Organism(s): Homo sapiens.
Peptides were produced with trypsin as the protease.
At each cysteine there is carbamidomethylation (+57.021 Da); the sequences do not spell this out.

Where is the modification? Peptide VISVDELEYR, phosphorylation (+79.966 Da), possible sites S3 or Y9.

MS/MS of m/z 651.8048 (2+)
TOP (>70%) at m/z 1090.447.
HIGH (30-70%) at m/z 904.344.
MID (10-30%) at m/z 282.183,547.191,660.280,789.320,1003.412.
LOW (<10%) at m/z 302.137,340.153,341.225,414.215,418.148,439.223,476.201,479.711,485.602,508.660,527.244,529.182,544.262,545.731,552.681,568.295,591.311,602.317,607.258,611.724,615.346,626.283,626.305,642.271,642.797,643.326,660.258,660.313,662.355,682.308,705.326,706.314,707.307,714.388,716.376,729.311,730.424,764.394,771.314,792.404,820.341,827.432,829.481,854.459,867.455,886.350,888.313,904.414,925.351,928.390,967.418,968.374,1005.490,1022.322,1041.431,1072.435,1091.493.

The modification is on Y9: VISVDELEY[Phospho]R. The site that agrees with y4 at 660.280, y5 at 789.320 and y6 at 904.344 is Y9 and not S3.

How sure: very high, 99%
Labelled peaks: b3-H2O 282.183 | SVD internal 302.137 | y2 418.148 | y3-H2O 529.182 | y8²⁺ 545.731 | y3 547.191 | y4-H2O 642.271 | parent-H2O²⁺ 642.797 | b6 643.326 | y4 660.280 | y5-H2O 771.314 | y5 789.320 | b8-H2O 867.455 | y6 904.344 | y7 1003.412 | y8-H2O 1072.435 | y8 1090.447